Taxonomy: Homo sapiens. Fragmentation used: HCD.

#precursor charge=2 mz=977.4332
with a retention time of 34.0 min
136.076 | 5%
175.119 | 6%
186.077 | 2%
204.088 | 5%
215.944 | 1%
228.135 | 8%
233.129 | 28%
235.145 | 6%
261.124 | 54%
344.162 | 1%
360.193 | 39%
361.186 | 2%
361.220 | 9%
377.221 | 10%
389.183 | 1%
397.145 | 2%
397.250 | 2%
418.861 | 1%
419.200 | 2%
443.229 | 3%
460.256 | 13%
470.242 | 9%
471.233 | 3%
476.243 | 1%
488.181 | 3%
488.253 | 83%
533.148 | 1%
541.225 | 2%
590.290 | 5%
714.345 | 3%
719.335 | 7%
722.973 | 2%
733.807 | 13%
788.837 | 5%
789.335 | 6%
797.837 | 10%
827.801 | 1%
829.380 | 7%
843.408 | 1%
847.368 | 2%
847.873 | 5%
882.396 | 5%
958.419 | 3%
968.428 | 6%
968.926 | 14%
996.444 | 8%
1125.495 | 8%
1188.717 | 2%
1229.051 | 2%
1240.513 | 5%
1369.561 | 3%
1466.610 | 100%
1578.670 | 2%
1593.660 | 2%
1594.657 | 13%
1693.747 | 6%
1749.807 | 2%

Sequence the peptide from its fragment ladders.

The precursor m/z of 977.4332 at charge 2+ translates to a neutral mass of 1952.852 Da.

The y series is read from the C-terminus and starts from water plus a proton (19.018):
y1 175.119: +156.101 = R
y3 361.220: +186.101 = a mass that would fit S + V
y4 476.243: +115.023 = D
y5 590.290: +114.047 = N
y6 719.335: +129.045 = E
y7 882.396: +163.061 = Y
y8 996.444: +114.048 = N
y9 1125.495: +129.051 = E
y10 1240.513: +115.018 = D
y11 1369.561: +129.048 = E
y12 1466.610: +97.049 = P
y13 1594.657: +128.047 = Q
From the last y ion to the intact peptide (MH+): 359.20 = an open gap

We read the b series from the N-terminus, starting from a proton (1.007):
b2 261.124: +260.117 = a mass that would fit L/I + M(+15.99), or P + Y
b3 360.193: +99.069 = V
b4 488.253: +128.060 = Q
b6 714.345: +226.092 = a mass that would fit E + P
b7 829.380: +115.035 = D
b8 958.419: +129.039 = E

From these steps alone: <260.117>VQPEDENYEND<186.101>R.

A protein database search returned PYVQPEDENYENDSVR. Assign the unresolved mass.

The gap of 260.117 is PY, calculated 260.116.
The gap of 186.101 is SV, calculated 186.100.
Peptide mass: 1952.839 Da (calculated).

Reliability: 0.99
Identified fragments: immonium Y 136.076; y1 175.119; internal-VQ 228.135; a2 233.129; b2 261.124; b3 360.193; y3 361.220; a4 460.256; b4-H2O 470.242; y4 476.243; b4 488.253; y5 590.290; b6 714.345; y6 719.335; y12^2+ 733.807; y13-H2O^2+ 788.837; y13-NH3^2+ 789.335; y13^2+ 797.837; b7 829.380; y14^2+ 847.368; y7 882.396; b8 958.419; parent-H2O^2+ 968.428; parent-NH3^2+ 968.926; y8 996.444; y9 1125.495; y10 1240.513; y11 1369.561; y12 1466.610; b13 1593.660; y13 1594.657; y14 1693.747